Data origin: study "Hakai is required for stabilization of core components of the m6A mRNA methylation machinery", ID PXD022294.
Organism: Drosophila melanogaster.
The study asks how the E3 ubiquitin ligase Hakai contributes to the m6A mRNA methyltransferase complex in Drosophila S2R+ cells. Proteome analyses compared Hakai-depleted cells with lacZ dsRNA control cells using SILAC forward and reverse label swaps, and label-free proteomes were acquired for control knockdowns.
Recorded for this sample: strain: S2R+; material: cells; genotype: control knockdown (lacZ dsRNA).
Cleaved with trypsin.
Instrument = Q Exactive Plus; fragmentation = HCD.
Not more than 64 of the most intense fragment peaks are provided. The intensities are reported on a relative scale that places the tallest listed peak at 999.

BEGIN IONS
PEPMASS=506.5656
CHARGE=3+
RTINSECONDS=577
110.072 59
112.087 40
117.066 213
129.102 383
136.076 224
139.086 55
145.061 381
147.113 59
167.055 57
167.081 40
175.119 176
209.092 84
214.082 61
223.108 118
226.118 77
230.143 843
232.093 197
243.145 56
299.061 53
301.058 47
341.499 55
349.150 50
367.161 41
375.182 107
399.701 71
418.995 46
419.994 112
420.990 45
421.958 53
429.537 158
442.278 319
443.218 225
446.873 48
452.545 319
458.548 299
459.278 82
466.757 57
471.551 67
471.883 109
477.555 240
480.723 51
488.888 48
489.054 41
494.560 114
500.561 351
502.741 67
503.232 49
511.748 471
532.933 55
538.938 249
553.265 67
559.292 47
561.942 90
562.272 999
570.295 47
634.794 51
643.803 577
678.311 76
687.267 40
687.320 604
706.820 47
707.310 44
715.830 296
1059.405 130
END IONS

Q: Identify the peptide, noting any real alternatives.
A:
  SGSYTHSHSDQRR 0.99

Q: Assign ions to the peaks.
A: {"H immonium": 110.072, "R-NH3 immonium": 112.087, "a2": 117.066, "Y immonium": 136.076, "b2": 145.061, "y1": 175.119, "b3-H2O": 214.082, "y3²⁺": 230.143, "b3": 232.093, "y6²⁺": 399.701, "y10³⁺": 429.537, "y7²⁺": 443.218, "y11³⁺": 458.548, "y3": 459.278, "y12³⁺": 477.555, "prec-H2O³⁺": 500.561, "y8-H2O²⁺": 502.741, "y8-NH3²⁺": 503.232, "y8²⁺": 511.748, "y9-H2O²⁺": 553.265, "y9²⁺": 562.272, "y10-H2O²⁺": 634.794, "y10²⁺": 643.803, "y11-H2O²⁺": 678.311, "y11²⁺": 687.320, "y12-H2O²⁺": 706.820, "y12-NH3²⁺": 707.310, "y12²⁺": 715.830, "b10": 1059.405}